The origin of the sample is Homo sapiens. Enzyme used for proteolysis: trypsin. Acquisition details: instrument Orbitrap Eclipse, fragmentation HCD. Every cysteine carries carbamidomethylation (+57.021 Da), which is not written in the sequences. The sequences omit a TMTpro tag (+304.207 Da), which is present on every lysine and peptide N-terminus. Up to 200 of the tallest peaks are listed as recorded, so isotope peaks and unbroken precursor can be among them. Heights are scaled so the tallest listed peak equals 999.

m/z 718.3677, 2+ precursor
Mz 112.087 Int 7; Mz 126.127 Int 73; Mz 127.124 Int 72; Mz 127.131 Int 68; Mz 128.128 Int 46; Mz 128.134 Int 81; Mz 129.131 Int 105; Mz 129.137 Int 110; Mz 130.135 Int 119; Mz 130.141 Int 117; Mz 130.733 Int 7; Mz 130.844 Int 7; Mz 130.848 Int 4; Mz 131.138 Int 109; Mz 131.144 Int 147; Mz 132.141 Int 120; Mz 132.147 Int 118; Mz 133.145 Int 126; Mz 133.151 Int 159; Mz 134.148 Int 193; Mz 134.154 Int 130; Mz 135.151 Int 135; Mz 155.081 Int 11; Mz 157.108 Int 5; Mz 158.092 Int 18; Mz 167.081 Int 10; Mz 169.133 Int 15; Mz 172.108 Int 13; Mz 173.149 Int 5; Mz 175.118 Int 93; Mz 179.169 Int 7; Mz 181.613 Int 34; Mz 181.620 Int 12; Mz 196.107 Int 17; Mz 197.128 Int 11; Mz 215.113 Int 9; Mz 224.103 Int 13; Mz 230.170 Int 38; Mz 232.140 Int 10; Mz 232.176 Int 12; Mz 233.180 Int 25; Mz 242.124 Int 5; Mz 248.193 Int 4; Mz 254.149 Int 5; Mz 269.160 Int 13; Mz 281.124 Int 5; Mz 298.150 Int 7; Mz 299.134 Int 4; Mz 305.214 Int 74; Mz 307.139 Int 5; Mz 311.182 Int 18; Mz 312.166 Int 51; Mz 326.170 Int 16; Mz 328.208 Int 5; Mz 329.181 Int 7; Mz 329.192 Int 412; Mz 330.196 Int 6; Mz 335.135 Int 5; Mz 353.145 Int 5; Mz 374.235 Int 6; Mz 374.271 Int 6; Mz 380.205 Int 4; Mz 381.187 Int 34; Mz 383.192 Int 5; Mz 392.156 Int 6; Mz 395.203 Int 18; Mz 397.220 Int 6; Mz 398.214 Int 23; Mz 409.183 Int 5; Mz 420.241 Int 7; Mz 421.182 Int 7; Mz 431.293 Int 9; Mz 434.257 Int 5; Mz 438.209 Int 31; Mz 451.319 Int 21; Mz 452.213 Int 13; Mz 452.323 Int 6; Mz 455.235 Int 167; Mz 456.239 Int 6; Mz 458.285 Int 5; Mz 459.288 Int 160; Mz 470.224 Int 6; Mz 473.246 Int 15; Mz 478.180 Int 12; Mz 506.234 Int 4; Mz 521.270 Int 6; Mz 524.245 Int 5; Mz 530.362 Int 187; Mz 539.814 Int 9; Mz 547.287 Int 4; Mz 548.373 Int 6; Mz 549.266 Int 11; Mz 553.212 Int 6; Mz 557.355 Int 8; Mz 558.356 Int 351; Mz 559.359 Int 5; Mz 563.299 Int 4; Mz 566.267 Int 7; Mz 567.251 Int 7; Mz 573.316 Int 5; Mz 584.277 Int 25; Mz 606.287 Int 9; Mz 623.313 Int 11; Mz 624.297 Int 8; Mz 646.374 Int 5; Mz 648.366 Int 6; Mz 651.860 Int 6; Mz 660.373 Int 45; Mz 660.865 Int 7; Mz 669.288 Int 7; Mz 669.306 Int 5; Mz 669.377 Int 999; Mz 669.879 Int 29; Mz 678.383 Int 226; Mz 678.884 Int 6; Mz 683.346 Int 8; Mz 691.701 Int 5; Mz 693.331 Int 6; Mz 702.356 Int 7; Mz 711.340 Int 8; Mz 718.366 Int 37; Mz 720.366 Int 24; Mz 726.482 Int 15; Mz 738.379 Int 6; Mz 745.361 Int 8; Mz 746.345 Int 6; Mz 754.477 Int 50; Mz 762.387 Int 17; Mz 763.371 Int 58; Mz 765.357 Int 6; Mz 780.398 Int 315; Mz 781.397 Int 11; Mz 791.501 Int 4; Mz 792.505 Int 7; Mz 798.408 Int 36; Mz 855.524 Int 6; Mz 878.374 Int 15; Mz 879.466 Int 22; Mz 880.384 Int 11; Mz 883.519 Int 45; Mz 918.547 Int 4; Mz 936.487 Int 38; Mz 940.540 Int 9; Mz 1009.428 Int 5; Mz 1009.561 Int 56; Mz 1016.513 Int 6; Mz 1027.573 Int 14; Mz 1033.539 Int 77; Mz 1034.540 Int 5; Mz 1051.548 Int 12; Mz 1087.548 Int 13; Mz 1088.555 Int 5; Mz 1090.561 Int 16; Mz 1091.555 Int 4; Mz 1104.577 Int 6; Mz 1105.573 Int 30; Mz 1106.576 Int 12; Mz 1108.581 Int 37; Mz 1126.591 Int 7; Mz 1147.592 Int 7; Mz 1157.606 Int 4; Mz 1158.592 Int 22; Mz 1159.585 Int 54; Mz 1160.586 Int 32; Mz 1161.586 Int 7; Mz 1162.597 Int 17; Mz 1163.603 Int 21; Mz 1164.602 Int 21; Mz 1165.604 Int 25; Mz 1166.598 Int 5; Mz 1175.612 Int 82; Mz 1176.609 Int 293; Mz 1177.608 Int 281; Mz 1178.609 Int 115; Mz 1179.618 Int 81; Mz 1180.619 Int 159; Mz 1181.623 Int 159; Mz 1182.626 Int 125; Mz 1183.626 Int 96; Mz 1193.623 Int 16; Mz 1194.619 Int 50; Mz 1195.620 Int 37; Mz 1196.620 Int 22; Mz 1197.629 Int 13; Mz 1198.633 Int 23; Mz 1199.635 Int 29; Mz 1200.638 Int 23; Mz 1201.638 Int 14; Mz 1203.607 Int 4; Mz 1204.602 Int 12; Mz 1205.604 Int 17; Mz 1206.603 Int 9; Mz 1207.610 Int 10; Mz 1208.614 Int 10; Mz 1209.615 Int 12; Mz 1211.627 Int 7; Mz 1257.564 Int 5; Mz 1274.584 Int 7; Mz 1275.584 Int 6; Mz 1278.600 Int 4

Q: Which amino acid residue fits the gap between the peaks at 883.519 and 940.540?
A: Measured gap 57.021 versus residue mass 57.021: a match to glycine (G).

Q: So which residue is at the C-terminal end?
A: R, arginine.

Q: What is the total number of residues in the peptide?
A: It contains 11 residues.

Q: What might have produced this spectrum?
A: PGVPVEGS[+79.9663]PGR (confident, 99%)

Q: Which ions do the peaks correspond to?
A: 175.118 [y1], 232.140 [y2], 329.192 [y3], 553.212 [y5], 878.374 [y8], 459.288 [b2], 558.356 [b3], 754.477 [b5], 883.519 [b6], 940.540 [b7], 157.108 [y1-H2O], 158.092 [y1-NH3], 215.113 [y2-NH3], 311.182 [y3-H2O], 312.166 [y3-NH3], 398.214 [y4-H3PO4], 478.180 [y4-H2O], 455.235 [y5-H3PO4], 584.277 [y6-H3PO4], 683.346 [y7-H3PO4], 780.398 [y8-H3PO4], 879.466 [y9-H3PO4], 936.487 [y10-H3PO4], 1009.561 [b8-H3PO4], 374.271 [a1], 431.293 [a2], 530.362 [a3], 726.482 [a5], 855.524 [a6], 669.377 [p-H3PO4++], 718.366 [p++], 155.081 [internal-PG], 169.133 [internal-VP-CO], 197.128 [internal-VP], 254.149 [internal-GVP], 326.170 [internal-PVE], 383.192 [internal-PVEG], 112.087 [Imm-R-NH3], 305.214 [tag ion], 126.127 [reporter], 127.124 [reporter], 127.131 [reporter], 128.128 [reporter], 128.134 [reporter], 129.131 [reporter], 129.137 [reporter], 130.135 [reporter], 130.141 [reporter], 131.138 [reporter], 131.144 [reporter], 132.141 [reporter], 132.147 [reporter], 133.145 [reporter], 133.151 [reporter], 134.148 [reporter], 134.154 [reporter], 135.151 [reporter], 330.196 [y3 13C], 456.239 [y5-H3PO4 13C], 559.359 [b3 13C], 669.879 [p-H3PO4++ 13C], 781.397 [y8-H3PO4 13C]